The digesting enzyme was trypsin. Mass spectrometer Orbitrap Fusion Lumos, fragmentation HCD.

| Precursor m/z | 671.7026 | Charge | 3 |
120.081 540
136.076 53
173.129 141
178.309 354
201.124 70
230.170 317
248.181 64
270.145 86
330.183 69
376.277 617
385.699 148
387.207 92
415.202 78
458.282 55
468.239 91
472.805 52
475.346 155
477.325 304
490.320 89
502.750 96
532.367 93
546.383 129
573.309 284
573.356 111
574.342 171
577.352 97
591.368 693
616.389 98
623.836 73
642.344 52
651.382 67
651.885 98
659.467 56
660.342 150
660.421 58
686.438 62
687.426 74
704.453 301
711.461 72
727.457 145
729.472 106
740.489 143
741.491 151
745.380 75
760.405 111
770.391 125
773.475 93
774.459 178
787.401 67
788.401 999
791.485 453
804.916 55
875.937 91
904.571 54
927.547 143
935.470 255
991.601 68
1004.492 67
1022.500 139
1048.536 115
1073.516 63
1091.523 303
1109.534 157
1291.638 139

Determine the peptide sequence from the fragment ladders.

Precursor m/z 671.7026 at 3+ works out to 2012.086 Da neutral mass.

Here is the y series, read from the C-terminus and starting from water plus a proton (19.018):
y1 376.277: +357.259 = K(+229.16)
y2 477.325: +101.048 = T
y3 591.368: +114.043 = N
y4 704.453: +113.085 = L/I
y5 791.485: +87.032 = S
y6 904.571: +113.086 = L/I
y7 991.601: +87.030 = S
Step from the final y ion to the whole peptide (MH+): 1021.49 = an unread stretch

b ladder as read from the N-terminus, with a proton (1.007) as the base:
b2 458.282: +457.275 = a gap that could be D + L/I, or E + V, or M + P, after taking off the terminal +229.16
b3 573.309: +115.027 = D
b4 660.342: +87.033 = S
b5 788.401: +128.059 = Q
b6 935.470: +147.069 = F
b7 1022.500: +87.030 = S
b8 1109.534: +87.034 = S

From these steps alone: [457.275 Da]DSQFSSLSLNTK[TMT6plex]. Any L could be I.

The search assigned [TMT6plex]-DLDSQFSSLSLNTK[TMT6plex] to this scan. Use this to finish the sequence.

Gap 457.275 -> [TMT6plex]-DL (457.274)
The whole peptide comes to 2012.083 Da, against 2012.086 measured.

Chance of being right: 99%
Interpreted peaks:
120.081  F immonium
173.129  int SL-CO
201.124  int SL
230.170  whole tag
376.277  y1+
458.282  b2+
477.325  y2+
573.309  b3+
573.356  y3-H2O+
574.342  y3-NH3+
591.368  y3+
660.342  b4+
686.438  y4-H2O+
687.426  y4-NH3+
704.453  y4+
760.405  a5+
770.391  b5-H2O+
773.475  y5-H2O+
774.459  y5-NH3+
788.401  b5+
791.485  y5+
904.571  y6+
935.470  b6+
991.601  y7+
1004.492  b7-H2O+
1022.500  b7+
1091.523  b8-H2O+
1109.534  b8+
1291.638  b10-H2O+